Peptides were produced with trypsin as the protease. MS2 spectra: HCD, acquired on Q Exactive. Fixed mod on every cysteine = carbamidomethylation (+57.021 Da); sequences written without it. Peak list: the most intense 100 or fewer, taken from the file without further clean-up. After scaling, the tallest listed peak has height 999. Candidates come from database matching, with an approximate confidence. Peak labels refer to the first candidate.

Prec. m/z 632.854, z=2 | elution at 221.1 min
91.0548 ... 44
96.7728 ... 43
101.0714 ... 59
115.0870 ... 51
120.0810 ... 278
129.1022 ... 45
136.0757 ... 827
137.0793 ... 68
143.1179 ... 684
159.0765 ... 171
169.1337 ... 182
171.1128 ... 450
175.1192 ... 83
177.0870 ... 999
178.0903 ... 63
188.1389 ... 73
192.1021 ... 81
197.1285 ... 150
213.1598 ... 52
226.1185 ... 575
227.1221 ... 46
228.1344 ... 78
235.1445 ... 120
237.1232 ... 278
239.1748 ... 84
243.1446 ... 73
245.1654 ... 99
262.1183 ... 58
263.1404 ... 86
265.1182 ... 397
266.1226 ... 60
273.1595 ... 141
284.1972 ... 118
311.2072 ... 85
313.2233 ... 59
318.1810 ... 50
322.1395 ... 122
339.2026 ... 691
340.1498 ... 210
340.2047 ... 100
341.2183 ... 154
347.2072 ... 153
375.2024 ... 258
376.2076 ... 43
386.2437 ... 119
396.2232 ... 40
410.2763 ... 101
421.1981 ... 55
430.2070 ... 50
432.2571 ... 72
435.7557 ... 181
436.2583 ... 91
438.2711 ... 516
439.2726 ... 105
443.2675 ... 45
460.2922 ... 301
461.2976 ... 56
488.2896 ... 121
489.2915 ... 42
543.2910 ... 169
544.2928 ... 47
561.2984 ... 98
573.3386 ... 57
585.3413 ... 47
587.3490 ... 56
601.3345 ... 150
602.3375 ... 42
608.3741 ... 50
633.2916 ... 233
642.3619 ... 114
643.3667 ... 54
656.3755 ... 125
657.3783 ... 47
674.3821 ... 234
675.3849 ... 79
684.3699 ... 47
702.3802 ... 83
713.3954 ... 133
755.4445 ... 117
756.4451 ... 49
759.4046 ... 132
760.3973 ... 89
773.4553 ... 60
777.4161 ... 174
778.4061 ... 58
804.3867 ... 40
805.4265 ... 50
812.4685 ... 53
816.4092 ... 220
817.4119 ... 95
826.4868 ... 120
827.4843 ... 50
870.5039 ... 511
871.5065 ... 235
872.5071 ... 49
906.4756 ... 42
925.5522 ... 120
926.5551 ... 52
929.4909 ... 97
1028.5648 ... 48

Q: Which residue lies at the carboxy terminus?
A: The residue is glycine (G).

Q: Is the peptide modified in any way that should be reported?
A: Modifications to report: none.

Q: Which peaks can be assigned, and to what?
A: 177.0870: y2; 340.1498: y3; 777.4161: y7; 171.1128: b2; 284.1972: b3; 341.2183: b4; 488.2896: b5; 585.3413: b6; 713.3954: b7; 826.4868: b8; 925.5522: b9; 159.0765: y2-H2O; 322.1395: y3-H2O; 759.4046: y7-H2O; 906.4756: y8-H2O; 143.1179: a2; 313.2233: a4; 460.2922: a5; 318.1810: int. LGF; 339.2026: int. PQI; 430.2070: int. GFPQ; 438.2711: int. PQIV; 601.3345: int. PQIVY; 702.3802: int. PQIVYT; 101.0714: imm Q; 120.0810: imm F; 136.0757: imm Y; 137.0793: imm Y+i; 178.0903: y2+i; 340.2047: int. PQI+i; 439.2726: int. PQIV+i; 461.2976: a5+i; 489.2915: b5+i; 602.3375: int. PQIVY+i; 827.4843: b8+i; 926.5551: b9+i

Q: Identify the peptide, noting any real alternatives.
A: GILGFPQIVYTG (99%)